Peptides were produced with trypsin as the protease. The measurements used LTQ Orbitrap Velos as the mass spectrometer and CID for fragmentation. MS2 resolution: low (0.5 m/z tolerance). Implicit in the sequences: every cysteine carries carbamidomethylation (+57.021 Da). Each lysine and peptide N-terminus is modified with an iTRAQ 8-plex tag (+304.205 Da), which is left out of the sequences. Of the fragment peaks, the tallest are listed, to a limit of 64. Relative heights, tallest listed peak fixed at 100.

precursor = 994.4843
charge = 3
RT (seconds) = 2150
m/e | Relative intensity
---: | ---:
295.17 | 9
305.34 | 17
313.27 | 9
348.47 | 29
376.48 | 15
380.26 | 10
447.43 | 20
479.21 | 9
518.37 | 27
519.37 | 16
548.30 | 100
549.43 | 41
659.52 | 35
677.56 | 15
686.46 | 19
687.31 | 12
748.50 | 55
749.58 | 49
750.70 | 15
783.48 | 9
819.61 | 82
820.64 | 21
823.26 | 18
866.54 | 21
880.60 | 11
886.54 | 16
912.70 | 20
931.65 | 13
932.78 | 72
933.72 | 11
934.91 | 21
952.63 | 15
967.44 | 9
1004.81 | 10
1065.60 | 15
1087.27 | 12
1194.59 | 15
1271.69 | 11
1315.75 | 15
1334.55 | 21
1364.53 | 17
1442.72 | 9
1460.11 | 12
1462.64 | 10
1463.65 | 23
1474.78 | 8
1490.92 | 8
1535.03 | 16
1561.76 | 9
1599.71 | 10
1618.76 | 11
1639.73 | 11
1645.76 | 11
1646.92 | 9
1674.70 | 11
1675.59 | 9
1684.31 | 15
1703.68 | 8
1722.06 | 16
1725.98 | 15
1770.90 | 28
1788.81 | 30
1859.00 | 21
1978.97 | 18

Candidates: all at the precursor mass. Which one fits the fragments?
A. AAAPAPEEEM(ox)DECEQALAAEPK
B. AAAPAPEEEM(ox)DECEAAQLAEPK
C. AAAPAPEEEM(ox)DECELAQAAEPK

(A)
Matched fragment ions of the b and y series: 14 for A, 11 for B and 12 for C.

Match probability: 99%
Peaks accounted for: 548.30 -> y2 | 677.56 -> y3 | 748.50 -> y4 | 819.61 -> y5 | 932.78 -> y6 | 376.48 -> b1 | 447.43 -> b2 | 518.37 -> b3 | 686.46 -> b5 | 783.48 -> b6 | 912.70 -> b7 | 1561.76 -> b12 | 1978.97 -> b15 | 348.47 -> a1 | 659.52 -> b10++ or y3-H2O | 549.43 -> y2 isotope | 820.64 -> y5 isotope | 933.72 -> y6 isotope